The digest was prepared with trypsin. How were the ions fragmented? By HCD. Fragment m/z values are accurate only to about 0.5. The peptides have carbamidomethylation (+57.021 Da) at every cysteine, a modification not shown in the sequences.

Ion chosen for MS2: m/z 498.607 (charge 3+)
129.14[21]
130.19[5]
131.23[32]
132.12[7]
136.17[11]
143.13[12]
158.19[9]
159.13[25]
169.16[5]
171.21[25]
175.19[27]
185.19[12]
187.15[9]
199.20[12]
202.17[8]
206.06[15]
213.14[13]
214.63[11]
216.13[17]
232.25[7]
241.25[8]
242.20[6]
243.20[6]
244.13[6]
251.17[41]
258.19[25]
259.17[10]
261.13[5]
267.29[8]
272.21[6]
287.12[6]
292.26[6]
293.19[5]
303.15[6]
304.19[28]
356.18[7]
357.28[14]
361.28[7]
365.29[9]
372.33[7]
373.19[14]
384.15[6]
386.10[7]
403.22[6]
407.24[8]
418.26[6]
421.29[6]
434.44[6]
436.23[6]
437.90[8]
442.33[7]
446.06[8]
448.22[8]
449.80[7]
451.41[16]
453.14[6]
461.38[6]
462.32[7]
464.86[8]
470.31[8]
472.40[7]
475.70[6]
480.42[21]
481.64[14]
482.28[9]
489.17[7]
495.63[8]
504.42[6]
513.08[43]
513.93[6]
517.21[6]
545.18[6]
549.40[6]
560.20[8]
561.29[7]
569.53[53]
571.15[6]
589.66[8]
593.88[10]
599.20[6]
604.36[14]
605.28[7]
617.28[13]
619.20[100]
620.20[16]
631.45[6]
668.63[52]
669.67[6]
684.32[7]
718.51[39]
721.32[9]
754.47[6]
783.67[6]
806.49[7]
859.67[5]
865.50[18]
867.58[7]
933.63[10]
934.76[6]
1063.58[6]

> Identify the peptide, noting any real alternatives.
SAVVLPSGPRPEER
Est. probability: 0.99

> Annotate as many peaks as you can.
131.23 a2, 159.13 b2, 175.19 y1, 258.19 b3, 304.19 y2, 357.28 b4, 470.31 b5, 513.08 y9++, 549.40 b6-H2O, 569.53 y10++, 619.20 y11++, 668.63 y12++